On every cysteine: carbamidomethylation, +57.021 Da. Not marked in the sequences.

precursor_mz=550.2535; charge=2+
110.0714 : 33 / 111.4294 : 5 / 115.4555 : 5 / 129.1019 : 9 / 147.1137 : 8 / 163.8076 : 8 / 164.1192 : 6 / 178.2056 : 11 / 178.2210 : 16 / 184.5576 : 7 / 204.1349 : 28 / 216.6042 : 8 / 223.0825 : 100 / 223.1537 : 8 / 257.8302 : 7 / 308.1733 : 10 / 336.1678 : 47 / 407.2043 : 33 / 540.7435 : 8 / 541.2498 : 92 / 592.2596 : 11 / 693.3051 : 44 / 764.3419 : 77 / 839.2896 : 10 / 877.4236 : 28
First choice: YPHHASAIM[Oxidation]G - about even
Ions assigned:
110.0714,immonium H
223.0825,y2
336.1678,y3
407.2043,y4
541.2498,precursor-H2O^2
693.3051,b6
764.3419,b7
877.4236,b8

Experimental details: Sample conditions: run type: standard; material: synthetic tryptic peptide pool. These are HCD spectra acquired on Orbitrap Fusion ETD. The peptides are synthetic standards.